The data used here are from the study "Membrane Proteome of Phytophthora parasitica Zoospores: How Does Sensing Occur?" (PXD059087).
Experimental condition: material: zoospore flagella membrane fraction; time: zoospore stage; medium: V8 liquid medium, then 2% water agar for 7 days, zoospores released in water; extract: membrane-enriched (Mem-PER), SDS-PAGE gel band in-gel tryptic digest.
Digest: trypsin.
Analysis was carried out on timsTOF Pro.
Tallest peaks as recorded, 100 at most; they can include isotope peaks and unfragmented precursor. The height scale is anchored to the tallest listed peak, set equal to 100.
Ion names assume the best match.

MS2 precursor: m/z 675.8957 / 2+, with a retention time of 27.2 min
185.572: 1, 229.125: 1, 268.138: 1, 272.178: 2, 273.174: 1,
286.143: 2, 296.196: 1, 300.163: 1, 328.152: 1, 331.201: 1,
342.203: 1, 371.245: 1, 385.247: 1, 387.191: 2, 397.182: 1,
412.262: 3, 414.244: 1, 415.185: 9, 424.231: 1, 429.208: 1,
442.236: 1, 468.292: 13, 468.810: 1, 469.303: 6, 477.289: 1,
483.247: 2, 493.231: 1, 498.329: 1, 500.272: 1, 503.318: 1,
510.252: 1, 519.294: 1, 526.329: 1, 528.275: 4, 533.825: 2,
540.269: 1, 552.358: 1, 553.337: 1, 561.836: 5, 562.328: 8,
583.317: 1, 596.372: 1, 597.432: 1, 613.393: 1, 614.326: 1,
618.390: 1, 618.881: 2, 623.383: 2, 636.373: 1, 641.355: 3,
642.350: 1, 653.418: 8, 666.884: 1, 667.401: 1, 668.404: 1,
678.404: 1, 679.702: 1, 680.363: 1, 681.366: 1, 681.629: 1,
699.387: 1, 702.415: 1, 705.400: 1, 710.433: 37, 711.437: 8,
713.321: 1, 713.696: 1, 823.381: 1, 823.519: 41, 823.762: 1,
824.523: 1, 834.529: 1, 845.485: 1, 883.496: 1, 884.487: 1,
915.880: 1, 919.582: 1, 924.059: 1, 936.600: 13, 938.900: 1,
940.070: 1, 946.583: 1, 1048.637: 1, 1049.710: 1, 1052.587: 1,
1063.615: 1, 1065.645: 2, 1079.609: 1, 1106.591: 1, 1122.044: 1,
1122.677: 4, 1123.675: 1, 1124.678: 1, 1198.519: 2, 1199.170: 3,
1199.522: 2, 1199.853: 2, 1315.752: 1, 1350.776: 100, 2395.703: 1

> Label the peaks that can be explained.
y2 (272.178); y3 (371.245); y4 (468.292); y6 (653.418); y7 (710.433); y8 (823.519); y8++ (412.262); y9 (936.600); y9++ (468.810); y10 (1065.645); y11 (1122.677); y11++ (561.836); y12++ (618.390); b3 (286.143); b4 (415.185); b5 (528.275); b6 (641.355); b9 (883.496); b11 (1079.609); y9-NH3 (919.582); y10-NH3 (1048.637); b5-H2O (510.252); b7-H2O (680.363); a4 (387.191); a5 (500.272); p-H2O++ (666.884); p (1350.776); b7-H2O isotope (681.366); y7 isotope (711.437); y8 isotope (824.523); y11 isotope (1123.675); y11 2nd isotope (1124.678)

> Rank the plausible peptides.
DLGEILGGKPVPR [very high]